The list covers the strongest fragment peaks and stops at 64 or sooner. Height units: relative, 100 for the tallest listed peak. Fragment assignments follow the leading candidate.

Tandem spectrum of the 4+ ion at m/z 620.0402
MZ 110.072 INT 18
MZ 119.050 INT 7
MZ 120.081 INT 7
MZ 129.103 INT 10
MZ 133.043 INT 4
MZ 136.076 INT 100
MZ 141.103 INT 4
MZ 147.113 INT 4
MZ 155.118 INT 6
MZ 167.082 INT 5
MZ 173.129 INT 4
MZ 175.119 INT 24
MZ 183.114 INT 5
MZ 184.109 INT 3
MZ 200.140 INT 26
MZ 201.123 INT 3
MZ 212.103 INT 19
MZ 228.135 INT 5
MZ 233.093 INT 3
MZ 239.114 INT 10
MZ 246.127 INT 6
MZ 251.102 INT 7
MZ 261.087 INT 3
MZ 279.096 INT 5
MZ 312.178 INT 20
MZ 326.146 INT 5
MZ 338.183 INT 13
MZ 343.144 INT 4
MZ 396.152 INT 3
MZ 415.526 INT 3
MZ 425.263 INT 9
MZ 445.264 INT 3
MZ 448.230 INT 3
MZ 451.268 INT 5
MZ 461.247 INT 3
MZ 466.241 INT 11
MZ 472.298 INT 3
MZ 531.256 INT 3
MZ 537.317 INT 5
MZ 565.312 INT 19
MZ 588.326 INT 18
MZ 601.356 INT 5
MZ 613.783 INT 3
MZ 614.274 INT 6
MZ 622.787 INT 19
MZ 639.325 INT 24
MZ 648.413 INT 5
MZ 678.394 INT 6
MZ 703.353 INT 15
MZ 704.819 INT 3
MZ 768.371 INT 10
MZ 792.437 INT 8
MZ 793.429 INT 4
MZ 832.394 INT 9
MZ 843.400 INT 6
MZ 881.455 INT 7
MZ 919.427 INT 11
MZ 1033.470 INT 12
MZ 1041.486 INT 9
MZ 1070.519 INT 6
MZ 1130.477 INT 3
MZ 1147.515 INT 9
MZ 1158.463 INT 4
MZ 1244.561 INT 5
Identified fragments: 175.12 -> y1, 312.18 -> y2, 425.26 -> y3, 588.33 -> y4, 703.35 -> y5, 832.39 -> y6, 919.43 -> y7, 1033.47 -> y8, 1147.52 -> y9, 1244.56 -> y10, 622.79 -> y10++, 415.53 -> y10+++, 228.14 -> b2, 466.24 -> b4, 565.31 -> b5, 678.39 -> b6, 792.44 -> b7, 1070.52 -> b9, 1130.48 -> y9-NH3, 613.78 -> y10-H2O++, 614.27 -> y10-NH3++, 448.23 -> b4-H2O, 200.14 -> a2, 537.32 -> a5, 184.11 -> internal-PN-CO, 212.10 -> internal-PN, 239.11 -> internal-TH, 251.10 -> internal-YD-CO, 279.10 -> internal-YD, 326.15 -> internal-PNN, 338.18 -> internal-THV, 451.27 -> internal-ITHV, 110.07 -> imm. H, 136.08 -> imm. Y
Best hit: NITHVLNYDYPNNSEDYIHR
Estimated probability: 0.99
Modifications: none | Matched intensity: 73% | From protein: ATP-dependent RNA helicase dbp2 (drh-1, Q7SBC6) | Species: Neurospora crassa | Measured neutral mass: 2476.132 Da | Order not shown by the fragments: N1-I2, T3-H4, Y8-D9

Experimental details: The biological material was derived from Neurospora crassa. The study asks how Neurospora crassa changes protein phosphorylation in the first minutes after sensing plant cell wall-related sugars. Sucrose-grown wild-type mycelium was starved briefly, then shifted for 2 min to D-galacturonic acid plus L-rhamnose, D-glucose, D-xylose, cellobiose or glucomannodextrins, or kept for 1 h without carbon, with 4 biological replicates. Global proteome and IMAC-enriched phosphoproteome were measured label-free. Recorded for this sample: strain: FGSC 2489; genotype: wild type; medium: Vogel's salts, pre-grown on 2% sucrose; treatment: D-galacturonic acid + L-rhamnose; dose: 1 mM each; time: 2 minute. Proteolysis: trypsin. MS instrument: Q Exactive.